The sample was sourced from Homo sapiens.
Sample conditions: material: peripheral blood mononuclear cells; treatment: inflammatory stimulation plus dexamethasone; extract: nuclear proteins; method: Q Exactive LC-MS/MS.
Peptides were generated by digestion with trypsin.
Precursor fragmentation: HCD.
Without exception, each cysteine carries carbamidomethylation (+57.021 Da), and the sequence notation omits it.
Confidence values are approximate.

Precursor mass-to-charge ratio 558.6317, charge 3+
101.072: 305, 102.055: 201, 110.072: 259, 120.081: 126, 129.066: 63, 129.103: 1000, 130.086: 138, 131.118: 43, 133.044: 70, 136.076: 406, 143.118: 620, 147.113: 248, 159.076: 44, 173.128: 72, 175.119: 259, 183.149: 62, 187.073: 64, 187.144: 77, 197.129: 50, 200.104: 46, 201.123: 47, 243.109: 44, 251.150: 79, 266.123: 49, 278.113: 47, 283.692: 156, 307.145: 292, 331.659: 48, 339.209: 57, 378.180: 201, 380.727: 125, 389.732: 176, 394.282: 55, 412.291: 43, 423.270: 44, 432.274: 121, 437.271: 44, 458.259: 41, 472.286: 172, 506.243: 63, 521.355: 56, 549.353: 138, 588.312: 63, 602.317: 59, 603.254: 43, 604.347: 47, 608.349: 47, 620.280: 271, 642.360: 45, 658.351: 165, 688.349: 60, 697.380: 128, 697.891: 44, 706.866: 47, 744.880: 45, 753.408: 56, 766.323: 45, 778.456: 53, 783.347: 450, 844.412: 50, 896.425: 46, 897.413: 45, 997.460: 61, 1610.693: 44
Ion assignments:
y1 +K	147.11
y2 +C	307.15
y3 +A	378.18
y4 +Q	506.24
y5 +N	620.28
y6 +Y	783.35
y7 +I	896.43
y8 +T	997.46
y11 2+ +LHQ	688.35
b4	412.29
b5 +H	549.35
b6 2+ +Q	339.21
b7 +T	778.46
b7 2+	389.73
y1-H2O	129.10
y1-NH3	130.09
y5-NH3	603.25
y6-NH3	766.32
b4-H2O	394.28
b7-H2O 2+	380.73
b8-H2O 2+	437.27
a2	143.12
a5	521.36
internal-QA	200.10
internal-NQ	243.11
internal-LH	251.15
internal-HQ	266.12
internal-YN	278.11
Imm-Q	101.07
Imm-H	110.07
Imm-C(cam)	133.04
Imm-Y	136.08
Top hit: GLKLHQTIYNQACK
Estimated confidence: near certain, 99%
Modified residues: only the fixed ones | Theoretical neutral mass: 1672.8719 Da | Precursor error: +0.8 ppm | Backbone bonds with an ion: 11 of 13 | Neutral mass: 1672.873 Da | Stretches of unproven order: G1-K3